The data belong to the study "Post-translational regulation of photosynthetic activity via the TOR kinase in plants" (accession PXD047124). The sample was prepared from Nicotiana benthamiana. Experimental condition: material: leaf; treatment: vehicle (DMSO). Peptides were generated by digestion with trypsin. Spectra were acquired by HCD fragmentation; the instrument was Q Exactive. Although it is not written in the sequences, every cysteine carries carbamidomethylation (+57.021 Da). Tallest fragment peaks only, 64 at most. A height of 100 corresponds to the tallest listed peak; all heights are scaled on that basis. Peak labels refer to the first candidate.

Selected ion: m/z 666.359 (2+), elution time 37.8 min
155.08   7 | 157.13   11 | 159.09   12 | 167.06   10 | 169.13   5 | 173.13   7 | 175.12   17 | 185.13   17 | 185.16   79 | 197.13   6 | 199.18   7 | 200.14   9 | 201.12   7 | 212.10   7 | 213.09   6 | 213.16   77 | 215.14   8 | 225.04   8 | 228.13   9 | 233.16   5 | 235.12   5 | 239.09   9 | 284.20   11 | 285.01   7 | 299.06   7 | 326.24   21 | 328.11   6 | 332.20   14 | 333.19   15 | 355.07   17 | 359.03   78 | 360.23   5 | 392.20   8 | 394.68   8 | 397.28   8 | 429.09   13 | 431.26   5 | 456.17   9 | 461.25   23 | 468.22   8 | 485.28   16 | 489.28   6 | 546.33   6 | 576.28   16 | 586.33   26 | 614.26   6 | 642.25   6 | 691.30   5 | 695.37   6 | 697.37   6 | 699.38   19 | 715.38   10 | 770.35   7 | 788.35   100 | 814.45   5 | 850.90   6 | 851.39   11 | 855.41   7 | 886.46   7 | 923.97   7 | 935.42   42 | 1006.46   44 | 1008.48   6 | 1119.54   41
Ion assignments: 333.19 = y2; 461.25 = y4; 576.28 = y5; 691.30 = y6; 788.35 = y7; 394.68 = y7++; 935.42 = y8; 468.22 = y8++; 1006.46 = y9; 1119.54 = y10; 213.16 = b2; 326.24 = b3; 397.28 = b4; 770.35 = y7-H2O; 185.16 = a2; 157.13 = internal-IA-CO; 185.13 = internal-IA; 213.09 = internal-PD; 284.20 = internal-VIA; 328.11 = internal-PDD; 332.20 = internal-IAF; 431.26 = internal-VIAF; 456.17 = internal-PDDGA; 642.25 = internal-PDDGAW; 159.09 = imm(W)
Possible sequences:
- IVIAFPDDGAWK	0.90
Calculated mass: 1330.6921 Da | Matched intensity: 59% | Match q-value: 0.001 | Neutral mass: 1330.703 Da | Order not fixed by the main ion series: I1-V2, G9-A10, W11-K12